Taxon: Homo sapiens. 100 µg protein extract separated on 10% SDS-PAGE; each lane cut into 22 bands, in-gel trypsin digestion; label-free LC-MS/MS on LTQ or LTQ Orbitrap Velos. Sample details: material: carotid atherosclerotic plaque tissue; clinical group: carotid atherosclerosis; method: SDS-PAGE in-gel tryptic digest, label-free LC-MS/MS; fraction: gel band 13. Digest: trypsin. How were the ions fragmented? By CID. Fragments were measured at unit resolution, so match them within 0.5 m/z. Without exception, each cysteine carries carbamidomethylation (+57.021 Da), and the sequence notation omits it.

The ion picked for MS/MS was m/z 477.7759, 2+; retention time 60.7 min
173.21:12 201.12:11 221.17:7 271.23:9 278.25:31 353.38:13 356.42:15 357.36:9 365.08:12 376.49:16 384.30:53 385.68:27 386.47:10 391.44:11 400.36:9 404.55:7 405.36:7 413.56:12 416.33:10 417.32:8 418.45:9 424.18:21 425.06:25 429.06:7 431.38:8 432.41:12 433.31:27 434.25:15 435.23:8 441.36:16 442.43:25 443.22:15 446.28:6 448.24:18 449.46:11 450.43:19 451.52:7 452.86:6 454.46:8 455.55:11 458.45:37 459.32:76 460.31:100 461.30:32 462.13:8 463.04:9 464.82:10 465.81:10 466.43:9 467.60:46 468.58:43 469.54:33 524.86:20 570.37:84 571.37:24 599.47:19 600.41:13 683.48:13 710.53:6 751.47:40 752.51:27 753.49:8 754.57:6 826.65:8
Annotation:
442.43	y4
570.37	y5 or b5
683.48	y6 or b6
Sequence: RDIQGLPR, probability 45%
Neutral mass: 953.537 Da